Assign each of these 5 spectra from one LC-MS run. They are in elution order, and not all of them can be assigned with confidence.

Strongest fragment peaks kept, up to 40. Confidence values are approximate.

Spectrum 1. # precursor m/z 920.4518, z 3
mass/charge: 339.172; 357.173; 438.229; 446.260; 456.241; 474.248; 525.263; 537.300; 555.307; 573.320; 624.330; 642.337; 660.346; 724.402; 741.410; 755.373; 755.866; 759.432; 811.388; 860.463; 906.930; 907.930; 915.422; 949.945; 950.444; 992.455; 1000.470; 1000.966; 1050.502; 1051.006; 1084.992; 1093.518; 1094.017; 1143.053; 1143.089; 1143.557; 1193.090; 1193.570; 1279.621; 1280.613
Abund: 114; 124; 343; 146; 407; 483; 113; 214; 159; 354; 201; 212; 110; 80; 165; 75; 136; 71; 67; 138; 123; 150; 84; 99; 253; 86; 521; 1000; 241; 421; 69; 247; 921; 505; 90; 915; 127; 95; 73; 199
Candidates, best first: no reliable match

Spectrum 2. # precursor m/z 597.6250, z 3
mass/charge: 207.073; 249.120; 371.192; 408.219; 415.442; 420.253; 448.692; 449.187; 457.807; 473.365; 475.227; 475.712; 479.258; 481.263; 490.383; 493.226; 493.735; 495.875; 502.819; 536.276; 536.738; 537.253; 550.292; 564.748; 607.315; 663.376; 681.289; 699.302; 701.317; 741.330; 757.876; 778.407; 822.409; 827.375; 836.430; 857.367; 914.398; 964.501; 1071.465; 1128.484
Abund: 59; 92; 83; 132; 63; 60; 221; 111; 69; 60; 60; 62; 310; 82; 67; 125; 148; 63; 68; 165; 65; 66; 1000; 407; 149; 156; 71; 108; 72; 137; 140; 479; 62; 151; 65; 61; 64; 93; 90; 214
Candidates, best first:
* FEEH[Carbamidomethyl]VQSVDIAAFNK (confidence 55%)
* FEE[Carbamidomethyl]HVQSVDIAAFNK (confidence 15%)
Assigned peaks, assuming the first: y5 550.292, y7 778.407, b9++ 564.748, y4 479.258, b7-H2O++ 448.692, b9 1128.484, y6 663.376, b6 827.375, y13++ 757.876, y3 408.219, b7-NH3++ 449.187, b5 699.302, y9 964.501, a2 249.120, internal DIAA 371.192, b5-H2O 681.289, b7 914.398, y14++ 822.409

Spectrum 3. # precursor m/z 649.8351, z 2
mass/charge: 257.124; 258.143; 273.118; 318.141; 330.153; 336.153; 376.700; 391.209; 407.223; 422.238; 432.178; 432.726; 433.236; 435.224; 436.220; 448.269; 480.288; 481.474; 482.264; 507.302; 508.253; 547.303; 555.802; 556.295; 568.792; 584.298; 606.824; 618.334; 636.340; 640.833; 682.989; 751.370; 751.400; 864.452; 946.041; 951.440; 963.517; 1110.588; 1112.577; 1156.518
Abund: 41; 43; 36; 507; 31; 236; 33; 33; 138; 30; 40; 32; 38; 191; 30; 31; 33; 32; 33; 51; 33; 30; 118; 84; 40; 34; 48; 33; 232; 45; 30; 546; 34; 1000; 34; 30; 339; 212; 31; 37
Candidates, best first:
* STFVLDEFK[Carbamidomethyl]R (confidence 70%)
Assigned peaks: y6 864.452, y5 751.370, b3-H2O 318.141, y7 963.517, b3 336.153, y4 636.340, y8 1110.588, b4 435.224, y8++ 555.802, y3 507.302, parent-H2O++ 640.833, y7++ 482.264, y4-H2O 618.334, y6++ 432.726

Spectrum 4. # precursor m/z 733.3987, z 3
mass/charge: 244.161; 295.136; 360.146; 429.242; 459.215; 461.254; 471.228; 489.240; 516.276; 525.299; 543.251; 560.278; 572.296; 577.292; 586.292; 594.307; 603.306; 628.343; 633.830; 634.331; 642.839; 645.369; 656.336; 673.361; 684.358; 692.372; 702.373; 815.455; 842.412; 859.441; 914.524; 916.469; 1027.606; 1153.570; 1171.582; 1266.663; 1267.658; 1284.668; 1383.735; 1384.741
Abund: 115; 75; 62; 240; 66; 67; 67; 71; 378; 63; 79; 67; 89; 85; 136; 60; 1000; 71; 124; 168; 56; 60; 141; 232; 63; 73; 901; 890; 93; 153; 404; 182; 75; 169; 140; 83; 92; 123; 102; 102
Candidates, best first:
* LDKAQIHDLVLVGGSTRIPK and a calcium ion in place of two protons (+37.947 Da), position not fixed by the fragments (confidence 40%)
Assigned peaks: b10-H2O 1153.570, b11-NH3++ 634.331, b10 1171.582, b10++ 586.292, b11-H2O++ 633.830, b11 1284.668, y2 244.161, b12 13C 1384.741, b12 1383.735, b11-NH3 1267.658, b10-H2O++ 577.292, b11-H2O 1266.663, b12++ 692.372, b11++ 642.839

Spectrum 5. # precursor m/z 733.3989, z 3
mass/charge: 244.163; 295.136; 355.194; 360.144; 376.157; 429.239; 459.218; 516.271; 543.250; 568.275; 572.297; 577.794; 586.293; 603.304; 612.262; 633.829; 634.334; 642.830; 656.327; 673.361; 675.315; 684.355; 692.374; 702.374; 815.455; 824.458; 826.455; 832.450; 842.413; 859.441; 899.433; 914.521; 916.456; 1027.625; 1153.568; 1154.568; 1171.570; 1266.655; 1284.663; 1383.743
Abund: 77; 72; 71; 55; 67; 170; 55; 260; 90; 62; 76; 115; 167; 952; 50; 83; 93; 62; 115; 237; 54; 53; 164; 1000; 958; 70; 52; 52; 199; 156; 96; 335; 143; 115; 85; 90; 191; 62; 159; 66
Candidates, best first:
* LDKAQIHDLVLVGGSTRIPK + a potassium ion in place of a proton (+37.956 Da) (site open) (confidence 40%)
Assigned peaks: y8 815.455, y9 914.521, b10 1171.570, b10++ 586.293, b12++ 692.374, b11 1284.663, b10-NH3++ 577.794, y10 1027.625, b11-NH3++ 634.334, b10-NH3 1154.568, b10-H2O 1153.568, b11-H2O++ 633.829, y2 244.163, b12 1383.743, b11++ 642.830, b11-H2O 1266.655

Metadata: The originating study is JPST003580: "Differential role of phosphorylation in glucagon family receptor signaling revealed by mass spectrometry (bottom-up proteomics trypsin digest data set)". Sample source (organism): Homo sapiens. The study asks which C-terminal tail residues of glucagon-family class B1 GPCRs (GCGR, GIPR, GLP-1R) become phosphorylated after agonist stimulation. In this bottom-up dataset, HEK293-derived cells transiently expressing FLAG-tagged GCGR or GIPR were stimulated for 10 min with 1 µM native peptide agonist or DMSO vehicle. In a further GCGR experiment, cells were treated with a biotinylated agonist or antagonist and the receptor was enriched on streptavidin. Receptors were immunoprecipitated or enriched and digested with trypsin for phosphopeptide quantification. Sample details: strain: FreeStyle 293-F; material: cells; treatment: vehicle (DMSO); time: 10 min. Cleavage enzyme: trypsin.